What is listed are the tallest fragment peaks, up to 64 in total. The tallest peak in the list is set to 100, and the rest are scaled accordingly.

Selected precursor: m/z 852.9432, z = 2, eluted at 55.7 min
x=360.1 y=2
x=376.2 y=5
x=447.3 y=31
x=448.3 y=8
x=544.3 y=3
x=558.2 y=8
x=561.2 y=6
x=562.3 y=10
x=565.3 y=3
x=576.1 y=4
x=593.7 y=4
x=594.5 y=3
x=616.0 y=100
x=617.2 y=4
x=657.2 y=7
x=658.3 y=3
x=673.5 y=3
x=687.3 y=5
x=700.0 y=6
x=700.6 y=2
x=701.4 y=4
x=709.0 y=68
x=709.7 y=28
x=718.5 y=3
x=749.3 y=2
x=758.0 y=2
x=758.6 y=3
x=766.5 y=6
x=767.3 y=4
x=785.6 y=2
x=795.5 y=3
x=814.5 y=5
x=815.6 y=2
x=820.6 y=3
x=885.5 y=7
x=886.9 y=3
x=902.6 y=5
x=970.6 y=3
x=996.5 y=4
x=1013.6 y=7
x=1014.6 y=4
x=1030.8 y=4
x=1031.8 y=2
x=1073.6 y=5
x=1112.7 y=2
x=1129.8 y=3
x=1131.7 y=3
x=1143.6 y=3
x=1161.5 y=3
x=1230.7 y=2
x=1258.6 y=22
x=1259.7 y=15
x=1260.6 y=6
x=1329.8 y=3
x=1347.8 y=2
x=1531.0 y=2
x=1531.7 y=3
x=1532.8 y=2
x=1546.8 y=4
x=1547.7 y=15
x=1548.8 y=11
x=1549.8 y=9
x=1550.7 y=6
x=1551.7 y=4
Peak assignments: 360.1 -> b3, 376.2 -> y1, 447.3 -> y2, 448.3 -> y2 iso1, 544.3 -> y3-H2O, 558.2 -> b5-H2O, 562.3 -> y3, 576.1 -> b5, 616.0 -> y9++, 657.2 -> b6-H2O, 658.3 -> b6-H2O iso1, 673.5 -> y10++, 701.4 -> y4-NH3, 709.0 -> y11++, 718.5 -> y4, 766.5 -> y12++, 814.5 -> y5-NH3, 815.6 -> y5-NH3 iso1, 885.5 -> y6-NH3, 902.6 -> y6, 1013.6 -> y7-NH3, 1014.6 -> y7-NH3 iso1, 1112.7 -> y8-NH3, 1143.6 -> b10, 1230.7 -> y9, 1258.6 -> b11, 1259.7 -> b11 iso1
Peptide candidates:
  [+42.0106]-MDADTVQALRDAK[+229.1629] (firm, 99%)
Modifications: acetylation on the N-terminus and a TMT 6/10/11-plex tag on K13
Chemical formula: C68[13C]4H122N19[15N]O25S
Calculated mass: 1703.8715 Da
Share of listed intensity explained: 65%
Bond coverage: 10 of 12
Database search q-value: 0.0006
Source protein: SHOCT domain-containing protein (PECAL_4P20870, A0A8J2X1G6)
Location: 1-13
Protein's organism: Pelagomonas calceolata
Order taken from the database: V6-Q7, A8-L9

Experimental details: The sample was obtained from Pelagomonas calceolata. Conditions of this sample: strain: CCMP1756; material: cells; medium: Aquil synthetic seawater; mixed conditions: iron replete, deplete and resupply at high and low light, day and night, plus pooled reference; fraction: 4. The protease here was trypsin. Which instrument and fragmentation? LTQ Orbitrap Velos and CID. Fragment m/z values are accurate only to about 0.5.